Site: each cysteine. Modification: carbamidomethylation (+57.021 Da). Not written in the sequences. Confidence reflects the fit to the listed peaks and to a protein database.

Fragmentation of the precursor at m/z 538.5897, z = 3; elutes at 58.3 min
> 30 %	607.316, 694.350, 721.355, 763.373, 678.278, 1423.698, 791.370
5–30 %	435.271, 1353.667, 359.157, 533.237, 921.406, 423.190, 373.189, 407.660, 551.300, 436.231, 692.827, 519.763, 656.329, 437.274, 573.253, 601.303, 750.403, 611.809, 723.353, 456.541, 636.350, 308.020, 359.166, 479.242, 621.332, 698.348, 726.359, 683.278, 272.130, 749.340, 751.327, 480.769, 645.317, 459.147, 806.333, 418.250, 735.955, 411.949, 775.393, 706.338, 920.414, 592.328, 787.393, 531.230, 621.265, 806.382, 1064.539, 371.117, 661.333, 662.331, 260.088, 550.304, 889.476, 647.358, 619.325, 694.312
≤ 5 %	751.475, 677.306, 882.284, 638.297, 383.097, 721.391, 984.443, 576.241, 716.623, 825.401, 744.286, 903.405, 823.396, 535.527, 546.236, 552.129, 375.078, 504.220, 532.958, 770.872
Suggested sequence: GDSDRFLESGDFIR, very strong, 99%
Elemental formula: C69H104N20O25; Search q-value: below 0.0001; Species: Flavobacterium johnsoniae; Measured neutral mass: 1612.747 Da; Residues the ladder does not order: G1-D2, D4-F6, F12-R14
What each peak is: b3 (260.088), internal SDR (359.166), y3-NH3 (418.250), y3 (435.271), b9++ (504.220), y4 (550.304), y5 (607.316), y10-NH3++ (611.809), b6 (678.278), y6 (694.350), y12++ (721.355), a7 (763.373), b7 (791.370), y7-NH3 (806.382), y7 (823.396), b8 (920.414), y12-H2O (1423.698)

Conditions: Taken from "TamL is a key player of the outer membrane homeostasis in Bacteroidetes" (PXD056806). The origin of the sample is Flavobacterium johnsoniae. The study asks what the TamA-like lipoprotein TamL does in the Bacteroidota Flavobacterium johnsoniae, using an IPTG-controlled TamL depletion strain. Cells were grown with IPTG (TamL expressed) or without it (TamL depleted), and outer membrane fractions and outer membrane vesicles were compared by label-free proteomics, with lipidomics and pull-downs as further analyses. Sample conditions: medium: CYE medium. Enzymatic digestion was performed using trypsin. The measurements were made on timsTOF Pro.